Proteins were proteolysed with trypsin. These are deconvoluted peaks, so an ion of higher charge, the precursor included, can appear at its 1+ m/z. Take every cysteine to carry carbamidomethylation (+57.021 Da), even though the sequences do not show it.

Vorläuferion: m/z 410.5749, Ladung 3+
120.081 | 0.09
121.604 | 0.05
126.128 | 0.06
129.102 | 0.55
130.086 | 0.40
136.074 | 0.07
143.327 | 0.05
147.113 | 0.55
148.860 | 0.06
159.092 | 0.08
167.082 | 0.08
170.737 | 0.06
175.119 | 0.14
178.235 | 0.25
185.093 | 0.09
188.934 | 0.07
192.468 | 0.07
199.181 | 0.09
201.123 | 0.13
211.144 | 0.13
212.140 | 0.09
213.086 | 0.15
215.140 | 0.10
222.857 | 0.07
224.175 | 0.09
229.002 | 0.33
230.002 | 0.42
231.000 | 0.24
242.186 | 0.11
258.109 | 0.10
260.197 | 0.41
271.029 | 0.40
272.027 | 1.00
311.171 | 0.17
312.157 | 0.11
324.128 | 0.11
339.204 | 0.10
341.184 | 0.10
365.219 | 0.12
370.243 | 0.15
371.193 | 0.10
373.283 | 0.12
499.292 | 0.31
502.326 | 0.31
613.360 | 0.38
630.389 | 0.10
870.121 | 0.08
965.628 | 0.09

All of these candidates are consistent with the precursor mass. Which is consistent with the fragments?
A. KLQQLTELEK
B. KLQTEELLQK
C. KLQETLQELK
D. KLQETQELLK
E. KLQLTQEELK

D; KLQETQELLK.

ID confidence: confident, 99%
Peaks accounted for:
m/z 129.102: y1-H2O
m/z 130.086: y1-NH3
m/z 147.113: y1
m/z 224.175: b2-H2O
m/z 242.186: b2
m/z 260.197: y2
m/z 370.243: b3
m/z 371.193: internal LQE
m/z 373.283: y3
m/z 499.292: b4
m/z 502.326: y4
m/z 613.360: y5-NH3
m/z 630.389: y5